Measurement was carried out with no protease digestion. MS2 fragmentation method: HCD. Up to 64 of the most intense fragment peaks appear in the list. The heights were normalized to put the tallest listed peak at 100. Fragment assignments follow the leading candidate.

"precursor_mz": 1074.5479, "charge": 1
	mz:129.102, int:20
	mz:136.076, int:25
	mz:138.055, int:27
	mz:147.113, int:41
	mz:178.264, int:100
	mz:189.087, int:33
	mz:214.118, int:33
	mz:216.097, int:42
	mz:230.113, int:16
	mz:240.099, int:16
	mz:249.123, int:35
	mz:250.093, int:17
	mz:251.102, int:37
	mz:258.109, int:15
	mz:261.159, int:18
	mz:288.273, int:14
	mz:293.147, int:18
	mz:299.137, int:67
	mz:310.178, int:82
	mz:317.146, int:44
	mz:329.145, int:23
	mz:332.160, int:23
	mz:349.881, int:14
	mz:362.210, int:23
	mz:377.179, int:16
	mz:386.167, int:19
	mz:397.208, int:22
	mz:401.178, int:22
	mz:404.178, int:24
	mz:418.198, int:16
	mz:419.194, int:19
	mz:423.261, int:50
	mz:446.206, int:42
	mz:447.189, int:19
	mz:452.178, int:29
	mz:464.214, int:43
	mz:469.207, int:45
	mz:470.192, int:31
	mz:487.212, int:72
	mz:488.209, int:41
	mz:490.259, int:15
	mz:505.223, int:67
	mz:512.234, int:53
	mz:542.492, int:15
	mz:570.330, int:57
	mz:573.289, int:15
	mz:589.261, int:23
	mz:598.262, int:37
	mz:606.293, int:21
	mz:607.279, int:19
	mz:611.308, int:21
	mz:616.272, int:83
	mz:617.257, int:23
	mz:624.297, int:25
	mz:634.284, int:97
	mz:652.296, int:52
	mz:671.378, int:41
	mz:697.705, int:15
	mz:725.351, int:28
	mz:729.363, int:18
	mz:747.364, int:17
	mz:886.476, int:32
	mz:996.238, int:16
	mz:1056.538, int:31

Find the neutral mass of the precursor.
1073.541 Da, the result of (m/z minus 1.00728) times 1.

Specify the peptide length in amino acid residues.
Peptide length = 9 residues.

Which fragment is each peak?
129.102 y1-H2O, 136.076 imm(Y), 147.113 y1, 189.087 b2, 299.137 TSQ-H2O internal, 310.178 y2, 317.146 TSQ internal, 362.210 TFI internal, 386.167 b4-H2O, 404.178 b4, 423.261 y3, 464.214 SQTF internal, 487.212 b5-H2O, 505.223 b5, 570.330 y4, 624.297 a6, 634.284 b6-H2O, 652.296 b6, 671.378 y5, 747.364 b7-H2O, 886.476 y7, 1056.538 p-H2O

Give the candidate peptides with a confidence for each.
STSQTFIYK (99%)

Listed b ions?
b2, b4, b5 and b6.